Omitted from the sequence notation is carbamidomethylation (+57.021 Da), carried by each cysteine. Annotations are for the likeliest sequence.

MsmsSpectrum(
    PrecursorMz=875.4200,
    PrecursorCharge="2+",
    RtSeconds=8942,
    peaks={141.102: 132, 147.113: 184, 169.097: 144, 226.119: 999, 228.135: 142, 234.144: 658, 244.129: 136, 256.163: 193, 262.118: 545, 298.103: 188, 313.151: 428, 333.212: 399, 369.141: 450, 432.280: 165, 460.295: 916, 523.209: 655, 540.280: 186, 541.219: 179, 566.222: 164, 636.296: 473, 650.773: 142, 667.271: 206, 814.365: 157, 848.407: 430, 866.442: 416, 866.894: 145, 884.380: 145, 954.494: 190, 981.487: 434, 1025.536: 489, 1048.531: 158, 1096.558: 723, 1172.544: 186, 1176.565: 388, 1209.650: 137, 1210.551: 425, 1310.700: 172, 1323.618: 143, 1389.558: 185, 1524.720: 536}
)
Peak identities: 147.11 -> y1, 234.14 -> y2, 333.21 -> y3, 432.28 -> y4, 981.49 -> y9, 1210.55 -> y11, 1524.72 -> y14, 226.12 -> b2, 313.15 -> b3, 540.28 -> b5, 884.38 -> b8, 866.89 -> parent-NH3 2+
Plausible peptides:
1. PQSNLNDDGFTEVVSK [99%]
Modified residues: none; Chemical formula: C74H116N20O29; Calculated mass: 1748.8217 Da; Share of listed intensity explained: 36%; Species: Homo sapiens; Order not fixed by the main ion series: P1-Q2, N4-L5, N6-D7, G9-E12

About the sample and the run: Sample from Homo sapiens. Sample conditions: strain: U2OS; material: whole cell lysate; method: SILAC (light vs heavy arginine), Q Exactive Top10 DDA. MS2 fragmentation method: HCD.